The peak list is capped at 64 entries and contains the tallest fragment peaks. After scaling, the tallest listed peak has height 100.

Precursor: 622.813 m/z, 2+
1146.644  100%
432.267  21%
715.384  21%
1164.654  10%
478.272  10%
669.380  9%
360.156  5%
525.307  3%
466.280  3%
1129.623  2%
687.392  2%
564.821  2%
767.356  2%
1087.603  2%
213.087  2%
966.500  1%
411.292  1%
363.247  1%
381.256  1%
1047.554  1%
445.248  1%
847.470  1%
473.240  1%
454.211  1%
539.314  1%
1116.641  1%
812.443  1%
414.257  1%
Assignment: SLR[Label:13C(6)]DPAS[Phospho]PPGR[Label:13C(6)]
Conf.: 0.99
Calculated monoisotopic mass: 1243.6113 Da
Matched intensity: 32%
Neutral mass: 1243.611 Da
Residues whose order the peaks leave open: S1-R3, P5-S7, P8-R11
Fragment annotation:
432.267 y4
715.384 b7-H3PO4
478.272 b4
669.380 y7-H3PO4
767.356 y7
966.500 b10-H3PO4
363.247 b3
812.443 b8-H3PO4
414.257 y4-H2O

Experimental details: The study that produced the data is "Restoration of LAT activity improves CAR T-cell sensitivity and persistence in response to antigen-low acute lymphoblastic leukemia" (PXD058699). Material from Homo sapiens was analysed. The digestion used trypsin. Instrument used: Q Exactive HF-X. The peak lists were processed by MaxQuant, which moves fragments of known charge to their 1+ m/z.